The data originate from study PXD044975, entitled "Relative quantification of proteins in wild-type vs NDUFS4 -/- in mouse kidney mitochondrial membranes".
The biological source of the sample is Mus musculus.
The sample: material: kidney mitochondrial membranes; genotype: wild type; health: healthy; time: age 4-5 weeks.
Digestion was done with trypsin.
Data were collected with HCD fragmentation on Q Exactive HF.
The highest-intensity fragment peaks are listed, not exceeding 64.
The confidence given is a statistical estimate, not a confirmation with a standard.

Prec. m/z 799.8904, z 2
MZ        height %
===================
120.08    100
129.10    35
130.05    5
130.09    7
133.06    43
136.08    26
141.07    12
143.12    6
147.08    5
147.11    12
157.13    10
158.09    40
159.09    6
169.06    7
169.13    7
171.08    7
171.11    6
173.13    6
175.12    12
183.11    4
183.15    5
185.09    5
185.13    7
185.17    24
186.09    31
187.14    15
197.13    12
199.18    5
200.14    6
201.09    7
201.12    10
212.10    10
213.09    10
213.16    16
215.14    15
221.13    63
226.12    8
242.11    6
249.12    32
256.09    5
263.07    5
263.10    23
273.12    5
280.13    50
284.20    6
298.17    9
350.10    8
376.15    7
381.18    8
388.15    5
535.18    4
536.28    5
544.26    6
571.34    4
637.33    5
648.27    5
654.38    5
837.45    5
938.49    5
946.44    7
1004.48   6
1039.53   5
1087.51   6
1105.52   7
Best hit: NASDM(ox)IDKLTLTFN, 99%
Modified residues: oxidation on M5
Calculated monoisotopic mass: 1597.7658 Da
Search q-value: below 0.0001
Source protein: ATP synthase F(1) complex subunit gamma, mitochondrial (Atp5f1c, Q91VR2)
Organism: Mus musculus
Termini: one end was not made by the enzyme
Residues the ladder does not order: N1-A2, D7-L9
Fragment ions: y1 +N 133.06; y2 +F 280.13; y3 +T 381.18; b2 +NA 186.09; b3 +S 273.12; b4 +D 388.15; b5 +M(ox) 535.18; b6 +I 648.27; b9 +DKL 1004.48; b10 +T 1105.52; y2-NH3 263.10; b2-NH3 169.06; b3-NH3 256.09; b10-H2O 1087.51; b10-H2O^2+ 544.26; a2 158.09; int(LT-CO) 187.14; int(LT-H2O) 197.13; int(LT) 215.14; int(TF-CO) 221.13; int(TF) 249.12; int(DM(ox)) 263.07; int(SDM(ox)) 350.10; int(DM(ox)I) 376.15; imm. F 120.08